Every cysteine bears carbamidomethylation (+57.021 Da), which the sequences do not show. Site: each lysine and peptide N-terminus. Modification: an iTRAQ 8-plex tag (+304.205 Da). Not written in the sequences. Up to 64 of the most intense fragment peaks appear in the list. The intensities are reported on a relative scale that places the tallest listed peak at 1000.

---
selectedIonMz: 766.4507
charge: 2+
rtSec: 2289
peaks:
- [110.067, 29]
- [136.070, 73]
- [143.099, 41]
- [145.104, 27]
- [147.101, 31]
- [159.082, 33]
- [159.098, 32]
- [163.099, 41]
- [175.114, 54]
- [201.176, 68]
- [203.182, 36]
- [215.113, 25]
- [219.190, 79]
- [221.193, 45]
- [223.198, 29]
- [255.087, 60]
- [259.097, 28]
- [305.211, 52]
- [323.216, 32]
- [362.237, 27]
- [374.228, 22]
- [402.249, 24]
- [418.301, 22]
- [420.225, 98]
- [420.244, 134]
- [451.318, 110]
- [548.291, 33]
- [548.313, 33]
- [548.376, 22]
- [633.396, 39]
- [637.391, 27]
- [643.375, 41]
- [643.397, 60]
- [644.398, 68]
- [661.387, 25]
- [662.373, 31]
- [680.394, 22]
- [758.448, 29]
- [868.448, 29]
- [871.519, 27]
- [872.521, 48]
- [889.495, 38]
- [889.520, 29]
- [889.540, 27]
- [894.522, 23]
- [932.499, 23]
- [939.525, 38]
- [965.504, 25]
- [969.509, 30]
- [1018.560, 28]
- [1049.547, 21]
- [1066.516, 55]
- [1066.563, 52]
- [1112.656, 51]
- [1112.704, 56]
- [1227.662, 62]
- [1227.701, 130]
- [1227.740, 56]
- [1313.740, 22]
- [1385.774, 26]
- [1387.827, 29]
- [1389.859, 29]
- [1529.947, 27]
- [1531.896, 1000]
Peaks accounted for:
402.249  y4
643.397  y6 +QL
871.519  y8 +LD
1112.656  y10 +QI
420.244  b1 +D
548.291  b2 +Q
661.387  b3 +I
889.495  b5 +LD
215.113  y2-NH3
548.313  y10-NH3++
643.375  b3-H2O
633.396  a3
1531.896  p
Ranking:
  DQILDQLGLGR (90%)
Modifications: only the fixed ones | Molecular formula: C59[13C]7H114N19[15N]O21 | Precursor error: +12.8 ppm | Intensity explained: 42% | Bonds covered: 5 of 10

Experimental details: Origin (species): Arachis hypogaea. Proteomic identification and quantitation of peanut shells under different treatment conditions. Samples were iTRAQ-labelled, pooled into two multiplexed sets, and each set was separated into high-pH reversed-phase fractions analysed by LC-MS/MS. Conditions of this sample: run type: fraction series; material: shell; extract: high-pH reversed-phase peptide fraction; itraq channels: mixed treatment conditions. Proteolytic enzyme: trypsin. Which instrument? TripleTOF 5600.